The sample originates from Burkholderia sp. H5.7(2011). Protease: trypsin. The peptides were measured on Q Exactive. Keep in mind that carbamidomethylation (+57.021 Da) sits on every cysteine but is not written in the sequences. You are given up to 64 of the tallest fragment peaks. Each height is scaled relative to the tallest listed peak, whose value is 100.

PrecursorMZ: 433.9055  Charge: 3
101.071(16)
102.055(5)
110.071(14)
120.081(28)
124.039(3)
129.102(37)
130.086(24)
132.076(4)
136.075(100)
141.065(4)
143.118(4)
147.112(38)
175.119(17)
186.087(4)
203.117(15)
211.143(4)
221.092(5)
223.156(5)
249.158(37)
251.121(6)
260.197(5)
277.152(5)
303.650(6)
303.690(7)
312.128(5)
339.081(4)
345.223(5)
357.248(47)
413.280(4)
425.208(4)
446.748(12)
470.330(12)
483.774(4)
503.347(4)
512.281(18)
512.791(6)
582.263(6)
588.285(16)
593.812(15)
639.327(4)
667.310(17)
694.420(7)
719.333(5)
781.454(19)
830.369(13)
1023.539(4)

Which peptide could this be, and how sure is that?
IYGGQSSHLPLK
P(correct): 99%
Other candidates: none

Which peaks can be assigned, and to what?
| m/z | ion |
|---|---|
| 136.075 | imm(Y) |
| 357.248 | y3 |
| 147.112 | y1 |
| 249.158 | a2 |
| 129.102 | y1-H2O |
| 130.086 | y1-NH3 |
| 781.454 | y7 |
| 512.281 | y10++ |
| 101.071 | imm(Q) |
| 593.812 | y11++ |
| 110.071 | imm(H) |
| 830.369 | b8 |
| 470.330 | y4 |
| 446.748 | y8-NH3++ |
| 694.420 | y6 |
| 260.197 | y2 |
| 221.092 | YG internal |
| 312.128 | SSH internal |
| 277.152 | b2 |
| 1023.539 | y10 |
| 483.774 | y9++ |
| 186.087 | GQ internal |
| 211.143 | LP internal |

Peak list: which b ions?
b2 and b8.